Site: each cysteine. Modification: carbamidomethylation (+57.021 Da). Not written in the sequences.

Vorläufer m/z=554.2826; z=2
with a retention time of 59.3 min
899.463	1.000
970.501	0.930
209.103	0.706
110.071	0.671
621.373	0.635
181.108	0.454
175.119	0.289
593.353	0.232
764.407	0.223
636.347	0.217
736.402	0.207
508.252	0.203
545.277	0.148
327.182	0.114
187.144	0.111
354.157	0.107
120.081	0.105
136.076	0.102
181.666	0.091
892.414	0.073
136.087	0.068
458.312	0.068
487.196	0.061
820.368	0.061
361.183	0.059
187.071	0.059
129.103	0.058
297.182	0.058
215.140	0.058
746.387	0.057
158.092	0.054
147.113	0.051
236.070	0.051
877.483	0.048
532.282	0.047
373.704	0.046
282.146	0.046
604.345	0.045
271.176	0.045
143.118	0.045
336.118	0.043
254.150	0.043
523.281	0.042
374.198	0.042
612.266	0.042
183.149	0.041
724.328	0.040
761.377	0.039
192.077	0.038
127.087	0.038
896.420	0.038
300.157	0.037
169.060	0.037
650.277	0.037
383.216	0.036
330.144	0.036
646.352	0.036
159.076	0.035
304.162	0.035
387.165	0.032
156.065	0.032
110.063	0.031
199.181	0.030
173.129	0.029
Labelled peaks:
175.119 y1
458.312 y4
621.373 y5
736.402 y6
899.463 y7
970.501 y8
209.103 b2
487.196 b4
820.368 b7
158.092 y1-NH3
271.176 y2-NH3
604.345 y5-NH3
354.157 b3-H2O
181.108 a2
545.277 precursor-H2O++
336.118 DYG internal
110.071 immonium H
136.076 immonium Y
Hits:
- HAYDYGLIR [0.99]
Chemical formula: C51H74N14O14
Bond coverage: 7 of 8
From protein: Ribosome hibernation promotion factor (hpf, O05886)
Precursor neutral mass: 1106.551 Da

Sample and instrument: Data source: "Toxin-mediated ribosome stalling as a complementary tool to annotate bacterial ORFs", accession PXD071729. Sample origin: Mycobacterium tuberculosis H37Rv. The proteins were cleaved with trypsin. Instrument used: Orbitrap Eclipse.